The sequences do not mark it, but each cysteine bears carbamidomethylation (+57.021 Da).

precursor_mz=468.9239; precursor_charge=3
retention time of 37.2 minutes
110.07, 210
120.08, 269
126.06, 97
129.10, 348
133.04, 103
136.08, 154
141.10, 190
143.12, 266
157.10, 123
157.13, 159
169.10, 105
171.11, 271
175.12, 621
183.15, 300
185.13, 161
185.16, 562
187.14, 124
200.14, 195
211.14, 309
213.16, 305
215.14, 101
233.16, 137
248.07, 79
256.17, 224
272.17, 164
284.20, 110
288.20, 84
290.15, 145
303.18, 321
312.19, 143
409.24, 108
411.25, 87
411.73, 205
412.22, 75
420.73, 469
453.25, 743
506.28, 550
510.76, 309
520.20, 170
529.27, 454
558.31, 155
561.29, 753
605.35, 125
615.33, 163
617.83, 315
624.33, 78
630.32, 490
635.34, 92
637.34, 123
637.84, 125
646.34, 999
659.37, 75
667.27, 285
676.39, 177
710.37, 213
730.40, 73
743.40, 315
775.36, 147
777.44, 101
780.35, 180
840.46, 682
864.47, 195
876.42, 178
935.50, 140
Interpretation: LGLTDSAATPFRR, confident, 99%
Modified residues: none
Molecular formula: C61H101N19O19
Calculated monoisotopic mass: 1403.7521 Da
Error: -1.6 ppm
Bonds covered: 7 of 12
Species: Frankia alni
Order taken from the database: S6-A8, T9-R12
Peak labels: 175.12 = y(1); 676.39 = y(5); 453.25 = y(8)^2; 510.76 = y(9)^2; 561.29 = y(10)^2; 617.83 = y(11)^2; 412.22 = y(11)^3; 646.34 = y(12)^2; 171.11 = b(2); 284.20 = b(3); 558.31 = y(4)-NH3; 659.37 = y(5)-NH3; 730.40 = y(6)-NH3; 637.34 = y(12)-H2O^2; 143.12 = a(2); 120.08 = immonium F; 637.84 = y(12)-H2O^2 isotope

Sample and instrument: Derived from Frankia alni ACN14a. Conditions of this sample: strain: ACN14a. The digestion used trypsin. Acquisition was done on Q Exactive.